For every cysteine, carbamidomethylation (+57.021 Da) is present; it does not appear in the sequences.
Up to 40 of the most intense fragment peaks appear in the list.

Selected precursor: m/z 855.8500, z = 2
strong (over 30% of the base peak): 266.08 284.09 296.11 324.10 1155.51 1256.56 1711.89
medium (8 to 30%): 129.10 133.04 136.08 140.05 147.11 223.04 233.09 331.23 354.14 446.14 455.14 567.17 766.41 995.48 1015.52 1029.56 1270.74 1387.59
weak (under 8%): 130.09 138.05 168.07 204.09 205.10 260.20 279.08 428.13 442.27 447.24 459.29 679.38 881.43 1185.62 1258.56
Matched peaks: 147.11: y1; 260.20: y2; 331.23: y3; 459.29: y4; 679.38: y6; 766.41: y7; 881.43: y8; 995.48: y9; 1155.51: y10; 1256.56: y11; 1387.59: y12; 324.10: b2; 455.14: b3; 129.10: y1-H2O; 130.09: y1-NH3; 442.27: y4-NH3; 133.04: a1; 296.11: a2; 136.08: Imm-Y
Rank 1: CYMTCNDSGYQAIK
ID confidence: 99%
Molecular formula: C70H107N19O25S3 | Bonds covered: 11 of 13 | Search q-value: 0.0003 | Protein's organism: Nematostella vectensis | Order taken from the database: C1-Y2, G9-Y10

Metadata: The sample was obtained from Nematostella vectensis. The peptides come from proteins digested with trypsin. The spectra were recorded on Q Exactive. Fragment m/z values are singly charged equivalents where a charge could be assigned, and as recorded otherwise.